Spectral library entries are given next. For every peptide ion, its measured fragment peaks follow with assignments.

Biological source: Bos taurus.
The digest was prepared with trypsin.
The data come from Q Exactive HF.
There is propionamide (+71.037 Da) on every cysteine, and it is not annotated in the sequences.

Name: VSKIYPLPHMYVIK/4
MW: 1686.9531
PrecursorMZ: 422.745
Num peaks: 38
120.081 257
129.102 999 y1-18
130.086 219 y1-17
136.076 462 imm. Y
147.113 376 y1
158.731 113
159.114 141 a2
173.129 277
175.119 158
183.150 317
201.122 112
211.144 146
212.968 337
216.134 282
223.155 145
235.119 149
249.159 174
251.150 123
260.196 144 y2
305.158 120
330.707 198
389.250 138
395.715 317 y6(2+)
444.242 546 y7(2+)
464.285 236
488.789 140
492.280 112 y8-17(2+)
503.343 115
530.306 169 y13(3+)
541.798 110
549.312 181 y9(2+)
566.493 122
631.351 125
644.377 140
653.363 202 y5
726.428 139
887.481 410 y7
1097.611 149 y9
Reliability: very high, 99%

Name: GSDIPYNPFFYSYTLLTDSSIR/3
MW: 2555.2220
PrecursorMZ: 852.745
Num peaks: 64
187.144 117 int TL-28
199.180 49
201.123 167 int SI
215.139 99 int TL
217.134 85 int PF-28
228.134 39
233.129 98 int PY-28
242.077 354 b3-18
242.149 38
245.128 72 int PF
251.103 43 int YS
260.087 483 b3
261.123 131 int PY
288.203 46 y2
327.165 92
334.139 72
345.177 368 a4
357.140 44
373.171 151 b4
375.165 308 int PYN
375.233 68 y3
392.195 97 int PFF
459.291 40
462.266 539 y4
527.265 53
555.256 65 int PFFY
577.292 400 y5
619.285 50 int PYNPF
660.332 58 y6-18
678.340 999 y6
688.394 67
714.370 50
738.357 58
747.329 58 b7
766.353 128 int PYNPFF
773.413 59 y7-18
791.424 946 y7
888.379 65
888.518 70
904.508 396 y8
929.420 95
998.443 63
1005.557 364 y9
1016.565 67
1076.575 38
1121.495 38 b10-17
1129.616 67
1138.514 52 b10
1147.600 45
1168.623 140 y10
1237.626 58
1255.650 185 y11
1262.545 146
1280.560 56
1370.581 40
1371.597 44 b12-17
1375.634 39
1400.677 72
1405.699 47
1418.718 155 y12
1565.781 95 y13
1635.718 39
1809.922 87
1810.894 82
Reliability: very high, 99%